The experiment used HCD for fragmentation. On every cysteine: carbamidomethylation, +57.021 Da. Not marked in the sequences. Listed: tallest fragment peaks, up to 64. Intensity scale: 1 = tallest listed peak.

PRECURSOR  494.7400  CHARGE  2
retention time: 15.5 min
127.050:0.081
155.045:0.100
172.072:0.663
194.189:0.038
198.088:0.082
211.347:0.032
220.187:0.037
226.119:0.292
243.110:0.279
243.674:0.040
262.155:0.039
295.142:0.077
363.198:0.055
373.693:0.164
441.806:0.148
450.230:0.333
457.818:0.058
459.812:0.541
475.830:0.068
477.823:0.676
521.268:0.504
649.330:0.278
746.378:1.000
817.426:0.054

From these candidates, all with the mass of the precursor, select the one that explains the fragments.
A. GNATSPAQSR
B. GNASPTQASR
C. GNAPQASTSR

The answer is C. Matched fragment ions of the b and y series: 6 for A, 6 for B and 10 for C.

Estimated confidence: fairly high
Assigned peaks: 746.378: y7, 172.072: b2, 521.268: y5, 450.230: y4, 226.119: int. PQ, 243.110: b3, 649.330: y6, 373.693: y7(2+), 155.045: b2-NH3, 363.198: y3, 817.426: y8, 262.155: y2